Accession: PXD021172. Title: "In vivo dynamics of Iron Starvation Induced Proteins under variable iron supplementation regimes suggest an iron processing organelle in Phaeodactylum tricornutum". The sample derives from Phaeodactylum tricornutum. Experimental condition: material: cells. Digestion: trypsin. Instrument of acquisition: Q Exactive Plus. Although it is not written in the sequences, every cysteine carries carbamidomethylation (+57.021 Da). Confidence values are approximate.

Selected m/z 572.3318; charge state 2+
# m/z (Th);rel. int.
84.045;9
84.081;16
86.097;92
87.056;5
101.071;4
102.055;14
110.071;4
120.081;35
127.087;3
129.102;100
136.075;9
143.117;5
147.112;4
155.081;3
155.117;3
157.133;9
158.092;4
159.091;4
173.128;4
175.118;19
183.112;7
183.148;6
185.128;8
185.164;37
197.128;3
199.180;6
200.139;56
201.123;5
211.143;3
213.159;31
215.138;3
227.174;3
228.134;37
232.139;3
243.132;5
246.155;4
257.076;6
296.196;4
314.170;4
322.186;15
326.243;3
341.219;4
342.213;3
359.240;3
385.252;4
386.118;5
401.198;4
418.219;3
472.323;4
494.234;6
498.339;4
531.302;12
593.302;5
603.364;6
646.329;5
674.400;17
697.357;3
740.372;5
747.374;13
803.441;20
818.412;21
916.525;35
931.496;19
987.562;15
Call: VLIATDLWGR 99%
Precursor error: +3.7 ppm
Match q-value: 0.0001
Source protein: RNA helicase (PHATR_41785, B5Y4V9)
Residues: 289-298
Observed mass: 1142.649 Da
Stretches of unproven order: V1-L2
Interpreted peaks: 86.097 is immonium L/I, 185.164 is a2, 213.159 is b2, 818.412 is y7, 175.118 is y1, 931.496 is y8, 747.374 is y6, 531.302 is y4, 646.329 is y5, 159.091 is immonium W, 158.092 is y1-NH3, 232.139 is y2, 326.243 is b3, 418.219 is y3